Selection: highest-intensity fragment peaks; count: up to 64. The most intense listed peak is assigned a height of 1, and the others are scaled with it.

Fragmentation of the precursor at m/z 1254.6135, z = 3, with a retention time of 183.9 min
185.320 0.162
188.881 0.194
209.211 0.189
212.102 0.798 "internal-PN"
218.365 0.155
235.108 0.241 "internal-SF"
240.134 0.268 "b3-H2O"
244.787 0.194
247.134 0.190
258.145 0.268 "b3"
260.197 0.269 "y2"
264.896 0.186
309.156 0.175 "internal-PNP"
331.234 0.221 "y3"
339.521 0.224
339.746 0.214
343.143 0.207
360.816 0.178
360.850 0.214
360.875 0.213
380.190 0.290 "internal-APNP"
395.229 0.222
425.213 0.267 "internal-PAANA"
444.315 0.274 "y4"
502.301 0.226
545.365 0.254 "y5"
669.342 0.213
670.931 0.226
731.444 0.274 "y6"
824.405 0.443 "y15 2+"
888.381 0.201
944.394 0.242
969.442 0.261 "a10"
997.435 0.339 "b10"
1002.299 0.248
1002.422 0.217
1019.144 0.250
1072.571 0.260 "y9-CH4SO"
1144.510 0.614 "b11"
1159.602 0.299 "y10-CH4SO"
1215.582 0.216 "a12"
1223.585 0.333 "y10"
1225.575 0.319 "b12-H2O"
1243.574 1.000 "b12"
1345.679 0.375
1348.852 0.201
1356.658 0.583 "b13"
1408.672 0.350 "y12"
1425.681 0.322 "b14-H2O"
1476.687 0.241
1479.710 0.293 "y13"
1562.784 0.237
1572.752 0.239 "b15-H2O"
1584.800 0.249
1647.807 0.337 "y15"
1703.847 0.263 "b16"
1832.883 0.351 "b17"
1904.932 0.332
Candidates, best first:
1. SIGVAEMDGHFVISFLEAPNPAANASM[Oxidation]EEWTLALK: good
PTMs: oxidation on M27 | Calculated monoisotopic mass: 3760.8117 Da | Error: +1.9 ppm | Matched intensity: 63% | Protein's organism: Chlorobaculum tepidum | Order not shown by the fragments: S1-G3, V4-H10, S14-L16, A18-N20, P21-A22, N24-A25, S26-E29, L34-K35

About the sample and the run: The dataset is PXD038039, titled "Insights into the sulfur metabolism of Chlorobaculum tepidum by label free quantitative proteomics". Derived from Chlorobaculum tepidum TLS. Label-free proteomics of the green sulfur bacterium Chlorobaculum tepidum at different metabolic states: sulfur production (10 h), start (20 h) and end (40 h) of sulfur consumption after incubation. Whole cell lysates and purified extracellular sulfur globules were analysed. Conditions of this sample: material: whole cell lysate; time: 20 hours post incubation. The digestion used trypsin. The fragments were produced by HCD.